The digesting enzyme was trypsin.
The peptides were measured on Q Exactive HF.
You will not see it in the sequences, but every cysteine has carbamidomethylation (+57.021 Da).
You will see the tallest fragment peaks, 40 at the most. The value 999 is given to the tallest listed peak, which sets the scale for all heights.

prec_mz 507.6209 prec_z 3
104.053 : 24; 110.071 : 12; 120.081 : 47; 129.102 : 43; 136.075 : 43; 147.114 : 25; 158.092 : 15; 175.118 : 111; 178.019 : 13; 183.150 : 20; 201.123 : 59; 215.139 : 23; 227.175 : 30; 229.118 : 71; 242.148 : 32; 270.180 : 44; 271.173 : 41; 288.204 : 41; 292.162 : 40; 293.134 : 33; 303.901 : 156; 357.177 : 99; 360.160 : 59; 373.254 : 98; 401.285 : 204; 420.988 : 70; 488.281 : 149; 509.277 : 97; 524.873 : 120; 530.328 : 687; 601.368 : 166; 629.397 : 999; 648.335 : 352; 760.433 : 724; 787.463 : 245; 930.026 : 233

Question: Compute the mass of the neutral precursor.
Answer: Applying (m/z − 1.00728) × 3 yields 1519.841 Da.

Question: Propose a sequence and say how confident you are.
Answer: YKLQDIMVELLR (very high, 99%)

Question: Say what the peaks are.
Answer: 104.053 (imm(M)); 136.075 (imm(Y)); 158.092 (y1-17); 175.118 (y1); 201.123 (DI-28 internal); 227.175 (LL internal); 229.118 (DI internal); 242.148 (LQ internal); 271.173 (y2-17); 288.204 (y2); 292.162 (b2); 357.177 (LQD internal); 360.160 (DIM internal); 401.285 (y3); 530.328 (y4); 629.397 (y5); 648.335 (b5); 760.433 (y6)

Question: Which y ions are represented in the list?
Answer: y1, y2, y3, y4, y5 and y6.

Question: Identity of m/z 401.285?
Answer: The peak at m/z 401.285 is assigned to y3, which represents the last 3 residues (LLR), charge 1+.

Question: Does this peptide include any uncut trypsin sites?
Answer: 1 left uncut: after K2.